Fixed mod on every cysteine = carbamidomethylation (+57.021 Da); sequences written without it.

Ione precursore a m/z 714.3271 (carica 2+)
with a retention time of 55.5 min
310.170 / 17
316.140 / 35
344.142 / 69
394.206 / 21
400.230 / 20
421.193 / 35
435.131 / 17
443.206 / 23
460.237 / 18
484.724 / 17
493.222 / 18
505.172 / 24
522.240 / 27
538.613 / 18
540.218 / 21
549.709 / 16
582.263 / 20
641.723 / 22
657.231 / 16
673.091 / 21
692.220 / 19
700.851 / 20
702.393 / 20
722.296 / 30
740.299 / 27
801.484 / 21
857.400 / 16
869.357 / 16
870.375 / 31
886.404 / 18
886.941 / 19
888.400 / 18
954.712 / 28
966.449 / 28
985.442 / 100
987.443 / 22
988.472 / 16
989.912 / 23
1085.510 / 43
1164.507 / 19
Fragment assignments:
344.142,b3
443.206,b4
484.724,y8-NH3++
888.400,y7
985.442,y8
1164.507,b10-H2O
Plausible peptides: {"DDIVPWHTSMQV": "50%"}
Neutral mass: 1426.640 Da

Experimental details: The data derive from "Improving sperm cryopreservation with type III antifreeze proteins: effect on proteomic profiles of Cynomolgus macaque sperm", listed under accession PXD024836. Sample details: organism: Macaca fascicularis; material: sperm. Enzyme used for proteolysis: trypsin. Instrument for these spectra: timsTOF Pro.